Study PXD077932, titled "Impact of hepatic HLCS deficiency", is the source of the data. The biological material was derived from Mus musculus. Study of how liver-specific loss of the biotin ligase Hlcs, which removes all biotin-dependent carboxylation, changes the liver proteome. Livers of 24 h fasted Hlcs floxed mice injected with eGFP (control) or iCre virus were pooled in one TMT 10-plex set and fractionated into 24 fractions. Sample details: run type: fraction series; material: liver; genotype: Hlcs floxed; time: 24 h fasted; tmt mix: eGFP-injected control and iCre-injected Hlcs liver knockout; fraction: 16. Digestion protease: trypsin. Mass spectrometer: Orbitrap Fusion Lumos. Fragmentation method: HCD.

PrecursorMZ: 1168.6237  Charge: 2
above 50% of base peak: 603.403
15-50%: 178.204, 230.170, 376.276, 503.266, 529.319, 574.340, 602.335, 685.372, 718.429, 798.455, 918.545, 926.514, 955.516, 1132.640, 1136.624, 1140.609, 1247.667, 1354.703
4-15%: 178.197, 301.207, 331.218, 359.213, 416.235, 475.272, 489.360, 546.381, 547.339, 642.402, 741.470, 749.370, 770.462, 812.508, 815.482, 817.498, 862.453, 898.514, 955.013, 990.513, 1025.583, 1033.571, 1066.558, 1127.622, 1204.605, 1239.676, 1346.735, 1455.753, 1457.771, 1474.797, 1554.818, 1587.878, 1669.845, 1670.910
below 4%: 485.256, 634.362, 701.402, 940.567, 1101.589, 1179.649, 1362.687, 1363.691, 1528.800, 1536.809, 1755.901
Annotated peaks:
y1 +K[+229.1629]	376.28
y2 +L	489.36
y3 +G	546.38
y4 +G	603.40
y5 +N[+0.9840]	718.43
y6 +V	817.50
y7 +T	918.55
y8 +D	1033.57
y9 +V	1132.64
y10 +D	1247.67
y11 +V	1346.74
y12 +Q	1474.80
y13 +L	1587.88
b1 +[+229.1629]-E	359.21
b2 +G	416.24
b3 +S	503.27
b4 +V	602.34
b5 +M[+15.9949]	749.37
b6 +L	862.45
b7 +Q	990.51
b9 +VD	1204.61
y5-NH3	701.40
y12-NH3	1457.77
y14-CH4SO	1670.91
b3-H2O	485.26
b5-CH4SO	685.37
b6-CH4SO	798.46
b7-CH4SO	926.51
b8-CH4SO	1025.58
b9-CH4SO	1140.61
b10-CH4SO	1239.68
b11-CH4SO	1354.70
b12-CH4SO	1455.75
b13-CH4SO	1554.82
b14-CH4SO	1669.85
a1	331.22
a3	475.27
a4	574.34
prec-CH4SO^2	1136.62
tag ion	230.17
ID: [+229.1629]-EGSVM[+15.9949]LQVDVDTVN[+0.9840]GGLK[+229.1629] (prob. 99%)
Modifications: a TMT 6/10/11-plex tag on the N-terminus, oxidation on M5, deamidation on N14 and a TMT 6/10/11-plex tag on K18 | Precursor error: -0.8 ppm | Backbone bonds with an ion: 17 of 17 | Taxon: Mus musculus | Neutral mass: 2335.233 Da | Order not fixed by the main ion series: none